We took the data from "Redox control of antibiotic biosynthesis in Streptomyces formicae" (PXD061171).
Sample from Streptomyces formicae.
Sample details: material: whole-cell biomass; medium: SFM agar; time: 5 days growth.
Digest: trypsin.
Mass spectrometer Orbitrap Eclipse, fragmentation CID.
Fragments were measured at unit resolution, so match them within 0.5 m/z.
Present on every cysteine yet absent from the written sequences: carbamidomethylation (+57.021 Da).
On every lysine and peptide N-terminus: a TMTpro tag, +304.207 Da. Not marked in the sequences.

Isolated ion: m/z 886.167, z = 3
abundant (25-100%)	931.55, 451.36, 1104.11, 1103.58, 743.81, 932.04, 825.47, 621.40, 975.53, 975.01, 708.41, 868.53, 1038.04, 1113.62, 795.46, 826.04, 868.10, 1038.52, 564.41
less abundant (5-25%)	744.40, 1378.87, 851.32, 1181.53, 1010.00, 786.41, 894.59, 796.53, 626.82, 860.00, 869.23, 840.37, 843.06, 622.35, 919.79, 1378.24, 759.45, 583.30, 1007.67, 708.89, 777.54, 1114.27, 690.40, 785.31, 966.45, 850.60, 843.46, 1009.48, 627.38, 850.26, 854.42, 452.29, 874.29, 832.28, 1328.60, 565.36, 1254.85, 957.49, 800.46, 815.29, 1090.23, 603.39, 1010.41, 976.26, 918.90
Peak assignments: y1 +K 451.36; y2 +L 564.41; y3 +G 621.40; y4 +S 708.41; y5 +S 795.46; y6 +V 894.59; y7 +L 1007.67; b9 1181.53; b10 2+ +A 626.82; b12 2+ +YA 743.81; b13 2+ +Y 825.47; b15 2+ +LV 931.55; b16 2+ +S 975.01; b19 2+ +SGL 1103.58; y3-H2O 603.39; y5-H2O 777.54; b17-H2O 2+ 1009.48; b18-H2O 2+ 1038.04; y1 M+1 452.29; y2 M+1 565.36; y3 M+1 622.35; y5 M+1 796.53
Interpretation: SNALFASSVAYAYLVSSGLK (0.90)
Modified residues: only the fixed ones
Bonds covered: 10 of 19
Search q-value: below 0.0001
Protein: Putative toxin (KY5_0387c, A0A291Q1M5)
Protein positions: 59-78
Order not fixed by the main ion series: S1-V9, Y11-A12